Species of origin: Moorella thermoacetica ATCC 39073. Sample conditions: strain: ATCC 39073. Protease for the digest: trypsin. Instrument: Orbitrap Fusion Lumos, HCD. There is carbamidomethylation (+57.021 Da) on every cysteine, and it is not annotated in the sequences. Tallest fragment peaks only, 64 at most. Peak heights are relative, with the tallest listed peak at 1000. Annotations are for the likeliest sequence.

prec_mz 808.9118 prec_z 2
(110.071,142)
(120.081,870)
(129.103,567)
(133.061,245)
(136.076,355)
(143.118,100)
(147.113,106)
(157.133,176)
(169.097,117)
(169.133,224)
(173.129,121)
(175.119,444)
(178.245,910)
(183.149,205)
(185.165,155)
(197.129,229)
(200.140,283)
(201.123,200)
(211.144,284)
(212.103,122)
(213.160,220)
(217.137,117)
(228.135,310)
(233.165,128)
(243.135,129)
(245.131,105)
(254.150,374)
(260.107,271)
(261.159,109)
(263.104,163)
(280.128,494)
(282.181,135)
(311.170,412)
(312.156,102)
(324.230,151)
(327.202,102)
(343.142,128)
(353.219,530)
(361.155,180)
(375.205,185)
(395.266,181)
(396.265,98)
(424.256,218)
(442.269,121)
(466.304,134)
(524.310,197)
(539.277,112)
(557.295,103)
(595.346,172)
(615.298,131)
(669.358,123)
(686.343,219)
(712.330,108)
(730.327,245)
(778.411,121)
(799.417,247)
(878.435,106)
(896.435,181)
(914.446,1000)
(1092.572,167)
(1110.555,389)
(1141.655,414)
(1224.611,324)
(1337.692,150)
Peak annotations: 133.061 y1 +N; 280.128 y2 +F; 442.269 b4; 557.295 b5 +D; 686.343 b6 +E; 799.417 b7 +L; 914.446 b8 +D; 1110.555 b10 +PV; 1224.611 b11 +N; 1337.692 b12 +L; 669.358 b12(2+); 263.104 y2-NH3; 375.205 y3-H2O; 424.256 b4-H2O; 539.277 b5-H2O; 896.435 b8-H2O; 1092.572 b10-H2O; 157.133 a2; 311.170 internal-PVN; 312.156 internal-DPV; 327.202 internal-VNL; 120.081 immonium F
Candidate peptides: {"ALKEDELDPVNLFN": "very strong, 99%"}
Error: -0.2 ppm
Intensity explained: 39%
Bonds covered: 9 of 13
From protein: Pyridoxal-5'-phosphate-dependent enzyme, beta subunit (Moth_2000, Q2RGZ3)
Precursor neutral mass: 1615.809 Da
Peptide ends: one end was not made by the enzyme